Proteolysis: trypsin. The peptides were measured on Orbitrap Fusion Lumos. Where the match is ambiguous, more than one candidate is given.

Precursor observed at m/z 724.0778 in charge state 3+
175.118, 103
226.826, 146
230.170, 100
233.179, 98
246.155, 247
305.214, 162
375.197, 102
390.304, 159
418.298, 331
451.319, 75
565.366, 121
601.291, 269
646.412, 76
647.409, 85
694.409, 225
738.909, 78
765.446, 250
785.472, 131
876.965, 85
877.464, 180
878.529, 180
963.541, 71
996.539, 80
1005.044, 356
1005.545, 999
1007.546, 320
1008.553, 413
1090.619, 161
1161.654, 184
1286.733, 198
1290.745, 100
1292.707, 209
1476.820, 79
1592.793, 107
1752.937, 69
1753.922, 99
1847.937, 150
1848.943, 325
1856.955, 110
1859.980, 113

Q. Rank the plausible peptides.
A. [+304.2071]-IFEAIMAGK[+304.2071]PEEAR, 99%

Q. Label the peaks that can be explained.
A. 418.298 (b1), 601.291 (y5), 765.446 (b4), 246.155 (y2), 694.409 (b3), 1292.707 (y9), 1161.654 (y8), 878.529 (b5), 305.214 (cleaved tag), 1090.619 (y7), 390.304 (a1), 785.472 (b9(2+)), 565.366 (b2), 175.118 (y1), 375.197 (y3), 876.965 (y13(2+)), 1476.820 (y11), 738.909 (y11(2+)), 1752.937 (y13)

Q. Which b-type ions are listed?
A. b1, b2, b3, b4, b5 and b9.

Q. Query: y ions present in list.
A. y1, y2, y3, y5, y7, y8, y9, y11 and y13.

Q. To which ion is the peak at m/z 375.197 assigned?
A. Ion: y3. m/z: 375.197. Corresponds to the last 3 residues (EAR), charge 1+.